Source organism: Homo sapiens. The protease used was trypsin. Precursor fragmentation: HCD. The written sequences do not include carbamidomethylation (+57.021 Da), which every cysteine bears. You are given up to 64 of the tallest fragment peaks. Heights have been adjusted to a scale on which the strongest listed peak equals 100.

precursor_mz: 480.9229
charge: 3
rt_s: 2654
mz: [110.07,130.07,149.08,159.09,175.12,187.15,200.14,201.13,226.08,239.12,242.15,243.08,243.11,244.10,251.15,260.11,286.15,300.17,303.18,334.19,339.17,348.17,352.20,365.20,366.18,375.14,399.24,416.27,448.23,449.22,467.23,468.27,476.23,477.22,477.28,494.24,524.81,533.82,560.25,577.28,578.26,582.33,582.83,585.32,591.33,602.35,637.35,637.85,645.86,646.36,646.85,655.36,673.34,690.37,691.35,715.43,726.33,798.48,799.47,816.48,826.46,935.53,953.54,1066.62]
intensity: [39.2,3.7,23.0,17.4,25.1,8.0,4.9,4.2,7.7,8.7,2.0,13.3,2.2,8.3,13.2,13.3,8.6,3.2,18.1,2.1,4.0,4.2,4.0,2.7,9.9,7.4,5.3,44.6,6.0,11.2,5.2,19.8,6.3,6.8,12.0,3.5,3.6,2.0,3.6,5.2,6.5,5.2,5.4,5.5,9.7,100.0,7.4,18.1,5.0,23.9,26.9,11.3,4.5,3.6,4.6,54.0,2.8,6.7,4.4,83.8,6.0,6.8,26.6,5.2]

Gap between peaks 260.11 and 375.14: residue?
The difference is 115.03, which corresponds to asparagine (N) with deamidation, residue mass 115.03.

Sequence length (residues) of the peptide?
A total of 11 residues.

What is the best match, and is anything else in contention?
#1 MQN(deam)LHTLWLQR: 0.99

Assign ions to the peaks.
immonium H = 110.07 | immonium W = 159.09 | y1 = 175.12 | internal HT = 239.12 | internal LQ = 242.15 | b2-NH3 = 243.08 | internal QN(deam) = 244.10 | internal LH = 251.15 | b2 = 260.11 | y2-NH3 = 286.15 | internal LW = 300.17 | y2 = 303.18 | internal LHT-H2O = 334.19 | internal LHT = 352.20 | internal N(deam)LH = 366.18 | b3 = 375.14 | y3-NH3 = 399.24 | y3 = 416.27 | internal N(deam)LHT = 467.23 | y7-H2O²⁺ = 468.27 | y7²⁺ = 477.28 | internal QN(deam)LH = 494.24 | y8-H2O²⁺ = 524.81 | y8²⁺ = 533.82 | y9-H2O²⁺ = 582.33 | y9-H2O²⁺ iso1 = 582.83 | y4-NH3 = 585.32 | y9²⁺ = 591.33 | y4 = 602.35 | y10-H2O²⁺ = 646.36 | y10-NH3²⁺ = 646.85 | y10²⁺ = 655.36 | y5 = 715.43 | b6 = 726.33 | y6-H2O = 798.48 | y6 = 816.48 | y7-H2O = 935.53 | y7 = 953.54 | y8 = 1066.62

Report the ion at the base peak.
The signal at m/z 602.35 is annotated y4: the last 4 residues (WLQR), charge 1+.